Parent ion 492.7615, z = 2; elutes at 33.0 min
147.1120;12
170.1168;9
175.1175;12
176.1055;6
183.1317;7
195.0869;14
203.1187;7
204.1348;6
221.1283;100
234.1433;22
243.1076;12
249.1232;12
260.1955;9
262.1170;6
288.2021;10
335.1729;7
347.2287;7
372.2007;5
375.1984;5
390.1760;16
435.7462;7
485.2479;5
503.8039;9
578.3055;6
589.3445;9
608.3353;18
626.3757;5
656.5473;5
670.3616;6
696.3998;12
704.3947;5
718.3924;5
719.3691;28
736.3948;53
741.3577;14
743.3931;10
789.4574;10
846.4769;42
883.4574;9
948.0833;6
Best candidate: TFQNFISK - 99%
PTMs: none; Molecular formula: C46H69N11O13; Monoisotopic mass: 983.5076 Da; Matched intensity: 56%; Bond coverage: 6 of 7
Assignments: 147.1120 is y1, 234.1433 is y2, 347.2287 is y3, 608.3353 is y5, 736.3948 is y6, 883.4574 is y7, 249.1232 is b2, 718.3924 is y6-18, 719.3691 is y6-17, 221.1283 is a2, 243.1076 is internal QN, 262.1170 is internal NF, 375.1984 is internal NFI, 390.1760 is internal FQN

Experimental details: Organism: Arabidopsis thaliana. The study maps nitrogen-dependent interactomes of the SnRK1 and TOR kinase complexes in Arabidopsis PSB-D cell suspension cultures. Bait fusions were analysed by GSrhino affinity purification or TurboID proximity labeling, in triplicate, under 48 h nitrogen starvation or after 1 mM KNO3 repletion (15 min or 1 h), with wild-type or GFP-TurboID negative controls. Sample conditions: strain: PSB-D cell culture; material: cell suspension culture cells. The protease used was trypsin. Spectrometer: Q Exactive.